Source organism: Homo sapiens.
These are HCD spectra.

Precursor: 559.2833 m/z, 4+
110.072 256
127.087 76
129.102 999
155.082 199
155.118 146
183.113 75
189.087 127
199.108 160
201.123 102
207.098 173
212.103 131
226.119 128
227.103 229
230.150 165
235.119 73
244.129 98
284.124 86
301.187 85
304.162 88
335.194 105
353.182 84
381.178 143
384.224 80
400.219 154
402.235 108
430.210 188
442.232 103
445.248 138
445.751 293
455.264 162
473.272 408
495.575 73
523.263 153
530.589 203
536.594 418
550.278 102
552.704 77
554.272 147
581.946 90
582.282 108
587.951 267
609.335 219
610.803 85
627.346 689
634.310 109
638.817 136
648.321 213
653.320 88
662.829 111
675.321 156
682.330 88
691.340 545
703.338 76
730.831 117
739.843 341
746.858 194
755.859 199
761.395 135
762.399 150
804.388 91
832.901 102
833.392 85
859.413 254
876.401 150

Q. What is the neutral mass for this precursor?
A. Taking the proton mass 1.00728 off the m/z and then multiplying by 4 gives 2233.104 Da.

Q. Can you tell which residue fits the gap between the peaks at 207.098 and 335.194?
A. With a residue mass of 128.095, lysine (K) matches the gap of 128.096.

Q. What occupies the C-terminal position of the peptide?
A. Serine [S].

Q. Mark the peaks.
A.
207.098,y2
335.194,y3
648.321,y6
859.413,y8
430.210,y8++
662.829,y13++
691.340,y14++
755.859,y15++
804.388,y16++
536.594,y16+++
832.901,y17++
587.951,y18+++
230.150,b2
301.187,b3
402.235,b4
473.272,b5
627.346,b7
189.087,y2-H2O
682.330,y14-H2O++
746.858,y15-H2O++
384.224,b4-H2O
455.264,b5-H2O
609.335,b7-H2O
554.272,b13-H2O++
127.087,int(PG-CO)
155.082,int(PG)
199.108,int(PT)
212.103,int(PN)
226.119,int(APG)
227.103,int(PE)
235.119,int(HP)
244.129,int(DK)
284.124,int(GPE)
381.178,int(PGPE)
442.232,int(PTDK)
110.072,imm. H

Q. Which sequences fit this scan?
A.
- TKATAPGPEGGGTLHPNPTDKTS: high